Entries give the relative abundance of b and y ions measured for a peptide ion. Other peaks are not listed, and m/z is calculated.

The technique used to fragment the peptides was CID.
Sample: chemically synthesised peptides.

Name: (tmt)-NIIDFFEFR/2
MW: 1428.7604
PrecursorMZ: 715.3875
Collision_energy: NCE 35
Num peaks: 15
322.1874 41 y2
344.2131 12 b1
451.2299 1 y3
457.2972 12 b2
570.3813 9 b3
598.2984 2 y4
685.4082 100 b4
745.3668 91 y5
832.4766 11 b5
860.3937 8 y6
973.4778 14 y7
979.5450 9 b6
1086.5619 7 y8
1108.5876 50 b7
1255.6560 6 b8

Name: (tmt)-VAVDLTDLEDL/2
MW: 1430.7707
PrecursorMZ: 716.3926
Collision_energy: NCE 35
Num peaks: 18
247.1288 18 y2
329.2386 10 b1
376.1714 20 y3
400.2757 8 b2
489.2555 12 y4
499.3441 53 b3
604.2825 23 y5
614.3711 18 b4
705.3301 23 y6
727.4551 53 b5
818.4142 5 y7
828.5028 73 b6
933.4412 25 y8
943.5298 100 b7
1056.6139 70 b8
1103.5466 8 y10
1185.6565 70 b9
1300.6833 38 b10

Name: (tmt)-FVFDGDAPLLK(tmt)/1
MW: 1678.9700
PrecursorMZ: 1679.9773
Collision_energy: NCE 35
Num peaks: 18
476.3070 2 b2
489.3598 3 y2
602.4438 1 y3
623.3754 5 b3
699.4966 46 y4
738.4024 61 b4
770.5338 100 y5
795.4238 2 b5
885.5607 4 y6
910.4508 91 b6
942.5822 88 y7
981.4879 37 b7
1057.6091 13 y8
1078.5406 7 b8
1191.6248 34 b9
1204.6775 16 y9
1303.7460 14 y10
1304.7089 56 b10

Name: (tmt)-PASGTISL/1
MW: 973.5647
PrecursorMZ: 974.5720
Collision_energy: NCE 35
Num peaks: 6
398.2601 17 b2
485.2921 16 b3
542.3136 16 b4
643.3613 81 b5
756.4453 100 b6
843.4774 65 b7